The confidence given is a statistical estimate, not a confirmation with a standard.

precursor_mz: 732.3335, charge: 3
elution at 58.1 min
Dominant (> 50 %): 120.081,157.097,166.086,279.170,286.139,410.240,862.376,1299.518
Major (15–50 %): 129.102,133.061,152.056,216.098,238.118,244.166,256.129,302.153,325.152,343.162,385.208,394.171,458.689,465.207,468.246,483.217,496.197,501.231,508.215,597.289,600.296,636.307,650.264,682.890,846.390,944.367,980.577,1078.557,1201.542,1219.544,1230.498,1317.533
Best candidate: SMAHS[Phospho]PGPVSQASPGTSSAVLF
Confidence in the match: 80%
Other candidates: S[Phospho]MAHSPGPVSQASPGTSSAVLF 10%
These differ only in where the modification sits.
Neutral mass: 2193.979 Da
Matched peaks (best match):
120.081,F immonium
166.086,y1
238.118,int ASP-H2O
256.129,int ASP
279.170,y2
343.162,int SPGT
496.197,b5-H3PO4
501.231,int PGTSSA
650.264,b7-H3PO4
846.390,b9-H3PO4
944.367,b9
1219.544,b13-H3PO4
1230.498,b12
1299.518,b13-H2O
1317.533,b13

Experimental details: Sampled organism(s): Homo sapiens. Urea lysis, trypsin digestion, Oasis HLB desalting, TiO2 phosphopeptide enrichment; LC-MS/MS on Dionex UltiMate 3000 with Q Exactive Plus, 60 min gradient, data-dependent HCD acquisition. Experimental condition: material: cancer cell line. Digestion: trypsin. Instrument = Q Exactive Plus.